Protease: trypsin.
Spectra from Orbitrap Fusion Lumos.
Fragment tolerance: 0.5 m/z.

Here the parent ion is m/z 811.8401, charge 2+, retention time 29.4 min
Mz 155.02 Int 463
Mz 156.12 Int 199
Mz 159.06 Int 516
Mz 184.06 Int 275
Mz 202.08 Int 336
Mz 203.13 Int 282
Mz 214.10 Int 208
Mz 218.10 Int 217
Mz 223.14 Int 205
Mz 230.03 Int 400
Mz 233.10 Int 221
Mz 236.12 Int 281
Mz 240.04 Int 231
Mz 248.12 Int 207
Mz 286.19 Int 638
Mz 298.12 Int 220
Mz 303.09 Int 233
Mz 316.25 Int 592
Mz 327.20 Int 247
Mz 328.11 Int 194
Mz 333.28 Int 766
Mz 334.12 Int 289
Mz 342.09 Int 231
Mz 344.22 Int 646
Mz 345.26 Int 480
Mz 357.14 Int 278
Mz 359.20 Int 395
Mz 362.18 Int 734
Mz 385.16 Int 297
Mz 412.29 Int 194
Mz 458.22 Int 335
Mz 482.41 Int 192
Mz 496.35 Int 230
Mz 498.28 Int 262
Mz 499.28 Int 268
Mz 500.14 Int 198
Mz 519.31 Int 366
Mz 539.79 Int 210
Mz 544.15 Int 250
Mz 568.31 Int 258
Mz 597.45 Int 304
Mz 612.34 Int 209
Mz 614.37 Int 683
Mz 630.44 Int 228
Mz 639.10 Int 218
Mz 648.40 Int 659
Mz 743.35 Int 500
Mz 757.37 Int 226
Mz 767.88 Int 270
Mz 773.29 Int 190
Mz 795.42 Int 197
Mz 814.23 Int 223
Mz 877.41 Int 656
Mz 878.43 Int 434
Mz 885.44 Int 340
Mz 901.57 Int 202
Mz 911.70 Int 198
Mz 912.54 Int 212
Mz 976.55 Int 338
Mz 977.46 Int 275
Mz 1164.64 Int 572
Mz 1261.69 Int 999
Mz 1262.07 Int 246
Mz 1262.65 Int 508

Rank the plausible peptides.
NSC(+57.02)PGMVNDEWWK
Reliability: almost certain

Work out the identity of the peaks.
159.06 [Imm-W] | 184.06 [b2-H2O] | 202.08 [b2] | 333.28 [y2] | 344.22 [b3-H2O] | 362.18 [b3] | 498.28 [b5-H2O] | 499.28 [b5-NH3] | 519.31 [y3] | 648.40 [y4] | 877.41 [y6] | 878.43 [y6 iso1] | 976.55 [y7] | 1164.64 [y9] | 1261.69 [y10]

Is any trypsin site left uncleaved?
Zero missed sites.

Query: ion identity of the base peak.
That peak, m/z 1261.69, is y10: the last 10 residues (PGMVNDEWWK), charge 1+.

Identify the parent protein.
SET domain-containing protein (CHLRE_08g368700v5, A0A2K3DH51), residues 121 to 133.